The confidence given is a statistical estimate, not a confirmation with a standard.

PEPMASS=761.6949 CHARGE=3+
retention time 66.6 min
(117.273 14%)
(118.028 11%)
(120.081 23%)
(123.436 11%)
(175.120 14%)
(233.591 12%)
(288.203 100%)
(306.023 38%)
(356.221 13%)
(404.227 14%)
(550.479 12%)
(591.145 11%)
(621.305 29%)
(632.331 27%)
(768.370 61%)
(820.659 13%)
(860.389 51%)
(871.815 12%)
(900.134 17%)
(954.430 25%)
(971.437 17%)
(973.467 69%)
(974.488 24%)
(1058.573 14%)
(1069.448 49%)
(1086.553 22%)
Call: (ac)-C(cam)SVIRDSLLQDGEFSMDLR
Match confidence: 0.65
Other possibilities: anything else, probability 0.35
Ions assigned:
y2	288.203
b8	973.467
y6	768.370
b7	860.389
y9	1069.448
y5	621.305
y8	954.430
immonium F	120.081
b9	1086.553
y1	175.120

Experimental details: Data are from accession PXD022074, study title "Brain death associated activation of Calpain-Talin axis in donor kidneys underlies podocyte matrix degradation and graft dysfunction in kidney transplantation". The biological source of the sample is Homo sapiens. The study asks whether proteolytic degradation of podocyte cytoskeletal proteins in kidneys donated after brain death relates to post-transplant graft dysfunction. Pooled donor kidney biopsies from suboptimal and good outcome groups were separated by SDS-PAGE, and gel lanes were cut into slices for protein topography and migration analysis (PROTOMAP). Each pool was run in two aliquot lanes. Sample details: run type: fraction series; material: kidney cortex biopsy, pooled; fraction: gel slice 23. The digesting enzyme was trypsin. Instrument used: Q Exactive HF.